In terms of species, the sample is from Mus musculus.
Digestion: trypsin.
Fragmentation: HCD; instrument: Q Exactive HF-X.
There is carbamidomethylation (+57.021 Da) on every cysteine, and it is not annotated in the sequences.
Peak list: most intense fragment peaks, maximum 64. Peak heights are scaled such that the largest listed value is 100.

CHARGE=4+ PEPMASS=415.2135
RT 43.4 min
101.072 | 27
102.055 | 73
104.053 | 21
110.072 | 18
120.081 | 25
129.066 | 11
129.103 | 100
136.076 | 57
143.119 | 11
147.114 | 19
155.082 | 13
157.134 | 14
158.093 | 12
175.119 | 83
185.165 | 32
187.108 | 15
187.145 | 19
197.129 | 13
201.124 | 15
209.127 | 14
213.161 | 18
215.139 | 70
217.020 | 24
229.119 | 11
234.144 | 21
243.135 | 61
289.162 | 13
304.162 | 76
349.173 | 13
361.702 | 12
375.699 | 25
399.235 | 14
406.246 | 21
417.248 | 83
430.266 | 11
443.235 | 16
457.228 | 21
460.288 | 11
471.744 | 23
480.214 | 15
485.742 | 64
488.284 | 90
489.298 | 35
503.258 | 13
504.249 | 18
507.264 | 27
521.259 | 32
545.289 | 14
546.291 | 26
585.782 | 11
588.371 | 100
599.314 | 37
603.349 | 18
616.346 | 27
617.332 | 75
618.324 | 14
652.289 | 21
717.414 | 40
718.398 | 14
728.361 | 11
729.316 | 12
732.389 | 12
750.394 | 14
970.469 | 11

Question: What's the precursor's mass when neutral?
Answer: 1656.825 Da [(m/z − 1.00728) × 4].

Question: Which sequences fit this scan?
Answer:
#1 KIGGHGAEYGAEALER: 99%

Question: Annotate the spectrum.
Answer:
488.284 y4
175.119 y1
417.248 y3
304.162 y2
617.332 y5
102.055 immonium E
215.139 int(LE-CO)
485.742 b10(2+)
243.135 int(LE)
136.076 immonium Y
599.314 y5-H2O
521.259 b11(2+)
101.072 int(GA-CO)
375.699 b8(2+)
457.228 b9(2+)
110.072 immonium H
750.394 b8
399.235 y3-H2O
209.127 y3(2+)
732.389 b8-H2O
158.093 y1-NH3
129.066 int(GA)
728.361 y7-NH3
970.469 b10
585.782 b12(2+)

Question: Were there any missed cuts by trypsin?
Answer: The enzyme failed to cut after K1, giving a count of 1.

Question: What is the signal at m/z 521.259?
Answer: The ion b11(2+) accounts for m/z 521.259: the first 11 residues (KIGGHGAEYGA), charge 2+.

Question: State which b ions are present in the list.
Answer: b8, b9, b10, b11 and b12.

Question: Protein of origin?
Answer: Hemoglobin subunit alpha (Hba, P01942), residues 17 to 32 (not unique: other genes encoding it, 6).